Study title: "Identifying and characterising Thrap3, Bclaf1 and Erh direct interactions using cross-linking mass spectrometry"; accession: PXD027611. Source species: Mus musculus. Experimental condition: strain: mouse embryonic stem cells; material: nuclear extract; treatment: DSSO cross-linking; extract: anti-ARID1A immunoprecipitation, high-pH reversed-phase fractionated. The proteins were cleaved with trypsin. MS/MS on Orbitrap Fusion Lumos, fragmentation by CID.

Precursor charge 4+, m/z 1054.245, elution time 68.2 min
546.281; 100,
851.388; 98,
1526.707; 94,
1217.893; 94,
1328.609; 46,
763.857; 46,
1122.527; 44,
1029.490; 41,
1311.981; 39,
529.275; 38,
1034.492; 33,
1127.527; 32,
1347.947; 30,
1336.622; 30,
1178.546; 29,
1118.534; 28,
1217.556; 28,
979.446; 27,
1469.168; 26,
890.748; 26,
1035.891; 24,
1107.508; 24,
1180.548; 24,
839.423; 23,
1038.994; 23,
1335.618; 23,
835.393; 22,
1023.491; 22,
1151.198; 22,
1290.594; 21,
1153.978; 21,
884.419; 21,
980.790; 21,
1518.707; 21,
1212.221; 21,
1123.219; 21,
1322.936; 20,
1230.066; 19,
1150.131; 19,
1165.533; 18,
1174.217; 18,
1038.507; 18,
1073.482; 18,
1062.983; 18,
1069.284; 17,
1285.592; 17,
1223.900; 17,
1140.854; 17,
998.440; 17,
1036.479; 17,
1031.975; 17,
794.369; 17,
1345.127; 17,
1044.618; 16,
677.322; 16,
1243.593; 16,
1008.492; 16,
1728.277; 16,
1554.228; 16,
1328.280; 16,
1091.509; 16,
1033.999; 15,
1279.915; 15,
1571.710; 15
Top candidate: DRVSAPPGSSAQQNMPPQMM[+15.9949]GGPIQASAEVAQQGTM[+15.9949]WQGR
Confidence in the match: 30%
Other candidates: DRVSAPPGSSAQQNMPPQM[+15.9949]MGGPIQASAEVAQQGTM[+15.9949]WQGR [30%]
Same sequence; the site is what is uncertain.
Matched peaks, taking the likeliest candidate: 546.281 = y4 | 794.369 = y6 | 851.388 = y7 | 979.446 = y8 | 1107.508 = y9 | 1178.546 = y10 | 529.275 = b5 | 1526.707 = b15 | 763.857 = b15^2 | 1469.168 = b29^2 | 1518.707 = b30^2 | 1554.228 = b31^2 | 1335.618 = y25-H2O^2 | 1217.556 = b24-NH3^2